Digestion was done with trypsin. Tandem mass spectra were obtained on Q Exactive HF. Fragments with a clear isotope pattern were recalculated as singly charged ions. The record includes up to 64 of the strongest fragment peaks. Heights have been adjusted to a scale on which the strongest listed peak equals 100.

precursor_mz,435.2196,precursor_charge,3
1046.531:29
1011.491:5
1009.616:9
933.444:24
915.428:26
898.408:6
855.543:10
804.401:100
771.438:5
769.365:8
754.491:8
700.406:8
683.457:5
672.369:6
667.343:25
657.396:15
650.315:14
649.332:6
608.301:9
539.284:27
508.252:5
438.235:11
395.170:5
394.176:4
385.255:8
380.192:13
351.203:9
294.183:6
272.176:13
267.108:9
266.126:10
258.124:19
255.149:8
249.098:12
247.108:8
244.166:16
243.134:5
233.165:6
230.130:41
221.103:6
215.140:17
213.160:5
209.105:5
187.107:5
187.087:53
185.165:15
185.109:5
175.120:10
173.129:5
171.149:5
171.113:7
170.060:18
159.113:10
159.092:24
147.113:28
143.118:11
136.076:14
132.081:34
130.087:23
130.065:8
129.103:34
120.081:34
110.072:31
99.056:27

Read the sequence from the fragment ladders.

The 3+ precursor at m/z 435.2196 corresponds to a neutral mass of 1302.637 Da.

From the C-terminus, the y series, with water plus one proton (19.018) as its origin:
y1 147.113: +128.095 = K
y2 294.183: +147.070 = F
y3 351.203: +57.020 = G
y4 438.235: +87.032 = S
y5 539.284: +101.049 = T
y6 667.343: +128.059 = Q
y7 804.401: +137.058 = H
y8 933.444: +129.043 = E
y9 1046.531: +113.087 = L/I
Beyond the last y ion, up to the whole peptide (MH+): 257.11 = a gap that fits A + W, or E + Q (order open)

Putting the steps together: [gap 257.11]LEHQTSGFK. This is not a full sequence. L is written for L/I.

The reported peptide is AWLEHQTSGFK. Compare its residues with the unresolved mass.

AW accounts for the 257.11 gap (calc. 257.116).
Its calculated mass is 1302.636 Da, and the precursor gives 1302.637.

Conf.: 99%
Assignments:
mz,ion
110.072,immonium H
120.081,immonium F
129.103,y1-H2O
130.087,y1-NH3
147.113,y1
159.092,immonium W
215.140,internal LE-CO
230.130,a2
243.134,internal LE
249.098,internal EH-H2O
258.124,b2
266.126,internal HQ
267.108,internal EH
294.183,y2
351.203,y3
380.192,internal LEH
395.170,internal EHQ
438.235,y4
508.252,internal LEHQ
539.284,y5
649.332,y6-H2O
650.315,y6-NH3
667.343,y6
804.401,y7
915.428,y8-H2O
933.444,y8
1046.531,y9